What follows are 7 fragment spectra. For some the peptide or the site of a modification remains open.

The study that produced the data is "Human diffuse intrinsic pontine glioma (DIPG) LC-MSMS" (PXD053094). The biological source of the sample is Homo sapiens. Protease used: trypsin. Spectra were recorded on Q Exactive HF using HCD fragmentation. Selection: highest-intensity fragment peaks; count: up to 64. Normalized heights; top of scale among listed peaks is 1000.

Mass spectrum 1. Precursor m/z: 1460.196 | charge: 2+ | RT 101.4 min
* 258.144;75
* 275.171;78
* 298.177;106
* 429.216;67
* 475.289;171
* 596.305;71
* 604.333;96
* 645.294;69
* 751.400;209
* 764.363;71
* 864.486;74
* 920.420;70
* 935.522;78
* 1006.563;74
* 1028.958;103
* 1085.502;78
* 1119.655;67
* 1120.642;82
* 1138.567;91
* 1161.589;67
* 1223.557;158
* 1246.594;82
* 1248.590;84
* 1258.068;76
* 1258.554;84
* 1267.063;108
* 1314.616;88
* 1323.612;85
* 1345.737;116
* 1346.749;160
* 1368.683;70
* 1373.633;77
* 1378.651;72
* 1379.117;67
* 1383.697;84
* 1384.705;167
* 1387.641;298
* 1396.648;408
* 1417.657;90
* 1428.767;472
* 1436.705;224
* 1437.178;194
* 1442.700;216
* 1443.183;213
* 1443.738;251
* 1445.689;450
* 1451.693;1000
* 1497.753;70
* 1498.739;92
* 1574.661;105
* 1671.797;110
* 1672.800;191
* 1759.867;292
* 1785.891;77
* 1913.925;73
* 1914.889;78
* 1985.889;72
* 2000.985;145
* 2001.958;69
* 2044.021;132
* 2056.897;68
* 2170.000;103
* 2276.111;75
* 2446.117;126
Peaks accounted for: y(2)-NH3 at 258.144; y(2) at 275.171; b(3) at 298.177; b(4) at 429.216; y(4) at 475.289; y(5) at 604.333; b(6) at 645.294; y(6) at 751.400; y(7) at 864.486; b(8) at 920.420; y(8) at 935.522; y(9) at 1006.563; y(10) at 1119.655; b(11) at 1248.590; y(12) at 1383.697; precursor-NH3²⁺ at 1451.693; y(15) at 1671.797; y(15)+i at 1672.800
Likeliest peptide: SPLMSEFQSQISSNPELAAIFESIQK + a calcium ion in place of two protons (+37.947 Da) (site open) - probable
Taxon: Homo sapiens
Measured neutral mass: 2918.377 Da

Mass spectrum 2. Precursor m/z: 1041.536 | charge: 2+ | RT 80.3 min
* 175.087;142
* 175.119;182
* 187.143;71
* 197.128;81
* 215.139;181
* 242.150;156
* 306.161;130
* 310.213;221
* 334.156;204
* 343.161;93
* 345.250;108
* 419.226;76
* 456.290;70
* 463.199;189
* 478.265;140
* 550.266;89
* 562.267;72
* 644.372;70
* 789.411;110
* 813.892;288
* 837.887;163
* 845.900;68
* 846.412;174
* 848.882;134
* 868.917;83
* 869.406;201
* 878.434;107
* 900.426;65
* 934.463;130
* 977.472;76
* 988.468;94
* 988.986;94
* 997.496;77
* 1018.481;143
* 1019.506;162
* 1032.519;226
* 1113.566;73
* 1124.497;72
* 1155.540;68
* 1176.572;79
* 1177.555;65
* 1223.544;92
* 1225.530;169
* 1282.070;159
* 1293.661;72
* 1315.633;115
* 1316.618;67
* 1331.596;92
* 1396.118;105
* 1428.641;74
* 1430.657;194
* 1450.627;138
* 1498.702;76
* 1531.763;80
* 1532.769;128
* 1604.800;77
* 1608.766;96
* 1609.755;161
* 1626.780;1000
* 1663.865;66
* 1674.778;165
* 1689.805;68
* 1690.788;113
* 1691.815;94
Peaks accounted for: a(2) at 187.143; b(2)-H2O at 197.128; b(2) at 215.139; internal LQ at 242.150; b(3)-H2O at 310.213; y(4) at 419.226; y(5) at 550.266; b(7) at 789.411; y(15)²⁺ at 813.892; y(16)-H2O²⁺ at 868.917; y(16)-NH3²⁺ at 869.406; y(8) at 878.434; y(17)²⁺ at 934.463; precursor-H2O²⁺ at 1032.519; y(13) at 1430.657; y(15)-H2O at 1608.766; y(15)-NH3 at 1609.755; y(15) at 1626.780
Likeliest peptide: LTLQPVDNSTISLQMGTNK with a sodium ion in place of a proton (+21.982 Da) (unlocalised) - uncertain
Measured neutral mass: 2081.057 Da

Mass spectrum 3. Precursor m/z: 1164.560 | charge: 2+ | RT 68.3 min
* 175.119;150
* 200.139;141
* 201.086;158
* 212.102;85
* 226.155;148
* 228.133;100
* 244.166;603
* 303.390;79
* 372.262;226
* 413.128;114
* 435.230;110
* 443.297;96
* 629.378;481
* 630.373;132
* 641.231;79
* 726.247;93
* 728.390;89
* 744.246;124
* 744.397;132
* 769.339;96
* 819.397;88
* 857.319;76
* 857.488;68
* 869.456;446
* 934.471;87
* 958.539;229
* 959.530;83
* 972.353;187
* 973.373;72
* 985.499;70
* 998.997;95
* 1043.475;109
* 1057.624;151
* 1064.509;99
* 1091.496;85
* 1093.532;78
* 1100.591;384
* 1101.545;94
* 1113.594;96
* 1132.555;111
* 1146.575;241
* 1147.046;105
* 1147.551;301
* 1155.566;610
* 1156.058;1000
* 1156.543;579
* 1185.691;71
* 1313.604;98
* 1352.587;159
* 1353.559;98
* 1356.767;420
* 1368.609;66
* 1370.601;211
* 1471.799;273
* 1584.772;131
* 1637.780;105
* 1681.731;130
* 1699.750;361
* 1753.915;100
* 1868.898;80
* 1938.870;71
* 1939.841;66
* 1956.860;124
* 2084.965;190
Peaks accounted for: internal AK at 200.139; b(2) at 201.086; y(2)-H2O at 226.155; y(2) at 244.166; y(3) at 372.262; internal ED(-18.01)GE at 413.128; y(4) at 443.297; y(5) at 629.378; b(7)-H2O at 726.247; b(7) at 744.246; y(6) at 744.397; b(8) at 857.319; y(7) at 857.488; y(17)²⁺ at 934.471; y(8) at 958.539; b(9) at 972.353; y(18)²⁺ at 998.997; y(9) at 1057.624; y(19)²⁺ at 1064.509; b(20)²⁺ at 1091.496; precursor-H2O²⁺ at 1155.566; precursor-NH3²⁺ at 1156.058; y(10) at 1185.691; b(13)-H2O at 1352.587; b(13)-NH3 at 1353.559; y(12) at 1356.767; b(13) at 1370.601; y(13) at 1471.799; b(16)-H2O at 1681.731; b(16) at 1699.750; y(16)-NH3 at 1753.915; b(18)-H2O at 1938.870; b(18)-NH3 at 1939.841; b(18) at 1956.860; b(19) at 2084.965
Likeliest peptide: EAMED(-18.01)GEIDGNKVTLDWAKPK - favoured; or EAMEDGE(-18.01)IDGNKVTLDWAKPK - outside chance; or EAME(-18.01)DGEIDGNKVTLDWAKPK - outside chance
Positional isomers that this scan does not fully resolve.
Taxon: Homo sapiens
Measured neutral mass: 2327.105 Da

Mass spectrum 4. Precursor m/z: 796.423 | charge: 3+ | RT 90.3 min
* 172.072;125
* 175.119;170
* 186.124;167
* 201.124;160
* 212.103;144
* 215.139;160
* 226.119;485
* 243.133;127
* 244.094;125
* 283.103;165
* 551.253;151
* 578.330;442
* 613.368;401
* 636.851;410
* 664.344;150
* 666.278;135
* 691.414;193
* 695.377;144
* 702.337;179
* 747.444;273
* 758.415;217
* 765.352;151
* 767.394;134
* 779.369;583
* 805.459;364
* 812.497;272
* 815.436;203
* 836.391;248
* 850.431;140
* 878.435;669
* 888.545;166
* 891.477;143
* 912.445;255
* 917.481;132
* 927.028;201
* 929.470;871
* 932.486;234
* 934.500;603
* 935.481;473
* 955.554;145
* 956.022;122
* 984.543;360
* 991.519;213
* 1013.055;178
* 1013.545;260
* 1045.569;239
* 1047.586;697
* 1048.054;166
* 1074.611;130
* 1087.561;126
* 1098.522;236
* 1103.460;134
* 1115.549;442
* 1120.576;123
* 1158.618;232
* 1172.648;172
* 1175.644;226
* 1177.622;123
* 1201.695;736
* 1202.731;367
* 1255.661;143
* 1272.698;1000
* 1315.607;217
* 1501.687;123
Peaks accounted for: b(1) at 186.124; y(5) at 578.330; y(11)²⁺ at 636.851; y(6) at 691.414; internal PQLENI at 695.377; b(6) at 702.337; y(7) at 805.459; b(8)-NH3 at 912.445; y(8)-NH3 at 917.481; b(8) at 929.470; y(8) at 934.500; y(9) at 1047.586; a(9) at 1087.561; b(9)-NH3 at 1098.522; b(9) at 1115.549; y(10)-NH3 at 1158.618; y(10) at 1175.644; y(11)-NH3 at 1255.661; y(11) at 1272.698
Likeliest peptide: (+57.02)-KVNESSLNWPQLENIGNFIK - favoured
Measured neutral mass: 2386.247 Da

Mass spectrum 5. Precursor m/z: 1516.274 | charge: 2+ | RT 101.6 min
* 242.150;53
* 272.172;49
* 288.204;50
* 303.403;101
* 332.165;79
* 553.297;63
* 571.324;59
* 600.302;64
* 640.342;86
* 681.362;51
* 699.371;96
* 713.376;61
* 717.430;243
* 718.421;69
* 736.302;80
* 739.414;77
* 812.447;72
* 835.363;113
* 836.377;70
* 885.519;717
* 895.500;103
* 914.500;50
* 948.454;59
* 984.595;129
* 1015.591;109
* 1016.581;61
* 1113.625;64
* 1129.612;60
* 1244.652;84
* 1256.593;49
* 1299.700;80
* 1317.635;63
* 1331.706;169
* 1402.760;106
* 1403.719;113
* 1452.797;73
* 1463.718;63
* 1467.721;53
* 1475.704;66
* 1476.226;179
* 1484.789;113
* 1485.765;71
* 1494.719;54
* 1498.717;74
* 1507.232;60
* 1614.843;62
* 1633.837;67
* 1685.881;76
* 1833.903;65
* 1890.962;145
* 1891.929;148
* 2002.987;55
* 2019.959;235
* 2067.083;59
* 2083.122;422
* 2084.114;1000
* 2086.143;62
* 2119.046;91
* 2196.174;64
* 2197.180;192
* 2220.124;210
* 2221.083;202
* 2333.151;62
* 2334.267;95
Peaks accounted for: internal AGL at 242.150; y(2) at 288.204; y(6) at 718.421; b(7) at 736.302; b(8) at 835.363; b(9) at 948.454; y(9) at 1015.591; y(10) at 1129.612; y(14) at 1485.765; y(15) at 1614.843; y(16) at 1685.881; y(20)-NH3 at 2067.083; y(20) at 2084.114; y(21) at 2197.180
Likeliest peptide: AFADAMEVIPSTLAEN(+0.98)AGLNPISTVTELR - favoured; or AFADAMEVIPSTLAENAGLN(+0.98)PISTVTELR - outside chance
Positional isomers that this scan does not fully resolve.
Measured neutral mass: 3030.533 Da

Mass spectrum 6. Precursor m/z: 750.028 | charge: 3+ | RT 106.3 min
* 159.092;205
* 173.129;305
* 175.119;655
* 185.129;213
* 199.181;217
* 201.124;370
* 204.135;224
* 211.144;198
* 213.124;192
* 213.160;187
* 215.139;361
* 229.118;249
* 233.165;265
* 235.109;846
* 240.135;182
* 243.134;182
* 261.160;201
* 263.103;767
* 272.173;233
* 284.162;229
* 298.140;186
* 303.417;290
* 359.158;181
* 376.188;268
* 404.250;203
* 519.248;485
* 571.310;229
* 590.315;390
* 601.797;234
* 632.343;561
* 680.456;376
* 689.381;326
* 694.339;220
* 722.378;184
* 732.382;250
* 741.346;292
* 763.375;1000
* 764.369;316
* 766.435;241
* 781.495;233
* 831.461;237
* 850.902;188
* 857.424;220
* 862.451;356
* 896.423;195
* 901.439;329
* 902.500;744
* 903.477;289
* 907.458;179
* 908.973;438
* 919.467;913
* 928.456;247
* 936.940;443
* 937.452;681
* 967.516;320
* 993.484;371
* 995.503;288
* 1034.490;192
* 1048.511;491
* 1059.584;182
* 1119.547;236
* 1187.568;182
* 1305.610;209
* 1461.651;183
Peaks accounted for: y(2) at 204.135; a(2) at 235.109; b(2) at 263.103; b(3) at 376.188; y(4) at 404.250; y(6) at 590.315; y(7) at 689.381; y(16)²⁺ at 850.902; y(17)²⁺ at 901.439; y(9) at 903.477; y(18)²⁺ at 936.940; y(19)²⁺ at 993.484; y(11) at 1187.568
Likeliest peptide: DFIATLEAEAFDDVVGETVGK with a sodium ion in place of a proton (+21.982 Da) (unlocalised) - probable
Taxon: Homo sapiens
Measured neutral mass: 2247.062 Da

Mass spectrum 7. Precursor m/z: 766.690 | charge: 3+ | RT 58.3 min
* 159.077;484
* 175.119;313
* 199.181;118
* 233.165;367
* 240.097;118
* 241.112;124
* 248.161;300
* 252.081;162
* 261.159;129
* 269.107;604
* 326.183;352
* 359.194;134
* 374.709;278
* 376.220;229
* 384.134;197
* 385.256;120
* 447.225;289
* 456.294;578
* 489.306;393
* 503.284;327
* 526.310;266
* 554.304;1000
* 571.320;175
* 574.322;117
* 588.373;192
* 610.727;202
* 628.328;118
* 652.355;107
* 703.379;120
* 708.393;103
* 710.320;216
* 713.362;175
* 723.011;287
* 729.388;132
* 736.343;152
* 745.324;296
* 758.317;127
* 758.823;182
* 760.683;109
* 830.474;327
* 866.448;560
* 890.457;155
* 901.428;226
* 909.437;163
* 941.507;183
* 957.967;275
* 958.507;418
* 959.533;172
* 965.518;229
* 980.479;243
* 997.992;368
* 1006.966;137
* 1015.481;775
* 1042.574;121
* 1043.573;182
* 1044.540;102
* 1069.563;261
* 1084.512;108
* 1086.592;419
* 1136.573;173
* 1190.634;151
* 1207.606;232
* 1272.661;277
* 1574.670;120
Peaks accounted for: y(1) at 175.119; a(2) at 241.112; b(2) at 269.107; b(3) at 384.134; y(3) at 385.256; y(4) at 456.294; y(5) at 571.320; y(19)³⁺ at 723.011; b(13)²⁺ at 745.324; precursor-H2O³⁺ at 760.683; y(8) at 866.448; y(16)²⁺ at 901.428; y(17)²⁺ at 957.967; y(9) at 965.518; y(18)-NH3²⁺ at 1006.966; y(18)²⁺ at 1015.481
Likeliest peptide: MHDLNTDQENLVGTHDAPIR plus a sodium ion in place of a proton (+21.982 Da), site not determined - probable
Taxon: Homo sapiens
Measured neutral mass: 2297.048 Da